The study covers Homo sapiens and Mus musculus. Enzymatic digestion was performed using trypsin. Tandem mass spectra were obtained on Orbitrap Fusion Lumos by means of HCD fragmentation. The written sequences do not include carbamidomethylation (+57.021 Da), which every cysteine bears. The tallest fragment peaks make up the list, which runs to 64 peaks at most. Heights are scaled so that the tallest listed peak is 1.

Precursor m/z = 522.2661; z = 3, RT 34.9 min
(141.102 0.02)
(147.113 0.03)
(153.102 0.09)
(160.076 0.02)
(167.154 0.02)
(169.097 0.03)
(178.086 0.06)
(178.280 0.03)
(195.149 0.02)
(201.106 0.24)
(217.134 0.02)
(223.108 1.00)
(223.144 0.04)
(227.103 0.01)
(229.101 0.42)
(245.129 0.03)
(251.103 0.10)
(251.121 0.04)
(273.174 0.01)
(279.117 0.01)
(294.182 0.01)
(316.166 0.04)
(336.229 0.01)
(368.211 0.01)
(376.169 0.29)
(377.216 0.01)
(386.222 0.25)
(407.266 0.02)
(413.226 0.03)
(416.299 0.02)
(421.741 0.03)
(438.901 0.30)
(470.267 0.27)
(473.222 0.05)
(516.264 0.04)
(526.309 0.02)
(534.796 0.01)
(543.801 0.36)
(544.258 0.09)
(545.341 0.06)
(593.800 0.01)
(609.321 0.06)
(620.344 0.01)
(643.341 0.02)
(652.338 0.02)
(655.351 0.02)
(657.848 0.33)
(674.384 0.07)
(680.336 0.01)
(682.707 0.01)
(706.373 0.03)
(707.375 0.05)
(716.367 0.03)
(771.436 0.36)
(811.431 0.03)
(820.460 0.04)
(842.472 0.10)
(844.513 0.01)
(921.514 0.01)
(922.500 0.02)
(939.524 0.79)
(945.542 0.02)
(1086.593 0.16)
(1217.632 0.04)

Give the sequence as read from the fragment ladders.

A neutral mass of 1563.776 Da follows from the precursor at m/z 522.2661 with charge 3+.

y series from the C-terminal end, starting value H2O + H+ (19.018):
y1 147.113: +128.095 = K
y3 416.299: +269.186 = a gap consistent with L/I + R
y4 545.341: +129.042 = E
y5 674.384: +129.043 = E
y6 771.436: +97.052 = P
y7 842.472: +71.036 = A
y8 939.524: +97.052 = P
y9 1086.593: +147.069 = F
y10 1217.632: +131.039 = M
Intact peptide (MH+) less the final y ion: 347.15 = a gap (residues unknown)

These singly charged ions give only part of the sequence: <gap 347.15>MFPAPEE<gap 269.186>K.

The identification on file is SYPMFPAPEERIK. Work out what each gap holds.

- SYP: calculated 347.148, observed 347.15
- RI: calculated 269.185, observed 269.186
Total: 1563.776 Da calculated, 1563.776 Da from the precursor.

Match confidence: 99%
Fragment ions:
  223.108 a2
  939.524 y8
  229.101 internal-PM
  543.801 y9^2
  771.436 y6
  657.848 y11^2
  438.901 y11^3
  376.169 internal-PMF
  470.267 y8^2
  386.222 y6^2
  201.106 internal-PM-28
  1086.593 y9
  251.103 b2
  842.472 y7
  544.258 internal-PMFPA
  674.384 y5
  609.321 y10^2
  545.341 y4
  473.222 internal-PMFP
  1217.632 y10
  316.166 internal-FPA
  251.121 internal-MF-28
  516.264 p-18^3
  413.226 y7-17^2
  169.097 internal-PA
  147.113 y1
  421.741 y7^2
  245.129 internal-FP
  141.102 internal-PA-28
  416.299 y3
  217.134 internal-FP-28
  922.500 y8-17
  273.174 y4^2
  279.117 internal-MF
  377.216 y6-18^2
  534.796 y9-18^2
  680.336 internal-PAPEER
  227.103 internal-PE
  921.514 y8-18